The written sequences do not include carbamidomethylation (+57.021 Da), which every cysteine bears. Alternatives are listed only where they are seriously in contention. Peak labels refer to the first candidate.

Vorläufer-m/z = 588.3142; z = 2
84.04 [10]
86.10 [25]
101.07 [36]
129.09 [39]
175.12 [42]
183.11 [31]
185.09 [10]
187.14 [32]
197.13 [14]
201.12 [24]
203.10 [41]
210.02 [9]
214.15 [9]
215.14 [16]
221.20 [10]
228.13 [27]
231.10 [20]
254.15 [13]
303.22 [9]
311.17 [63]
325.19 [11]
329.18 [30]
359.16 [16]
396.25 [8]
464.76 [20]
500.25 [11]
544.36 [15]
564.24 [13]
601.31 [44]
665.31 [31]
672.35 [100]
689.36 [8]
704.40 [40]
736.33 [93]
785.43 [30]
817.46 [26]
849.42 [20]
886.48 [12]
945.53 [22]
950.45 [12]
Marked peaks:
175.12  y1
203.10  a2
704.40  y5
101.07  imm(Q)
817.46  y6
86.10  imm(L/I)
945.53  y7
464.76  y7-NH3++
231.10  b2
359.16  b3
544.36  y4
84.04  imm(E-H2O)
303.22  y2
Plausible peptides: {"TEQLCQLKR": "very high"}
Precursor error: +0.9 ppm
Backbone bonds with an ion: 6 of 8
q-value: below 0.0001
Protein match: Polysaccharide pyruvyl transferase domain-containing protein (SP_0355, A0A0H2UNJ0)
Position in protein: 174-182
Organism: Streptococcus pneumoniae
Neutral mass: 1174.614 Da
Residues whose order the peaks leave open: T1-E2, Q6-L7
Likely co-fragmented peptide: GAVTIATNM(+15.99)AGR (2+, m/z 589.30): b3 228.13, b4 329.18, y6 665.31, y8 849.42

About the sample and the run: The sample was obtained from Streptococcus pneumoniae TIGR4. Proteins were proteolysed with trypsin. The experiment used Q Exactive HF as its mass spectrometer.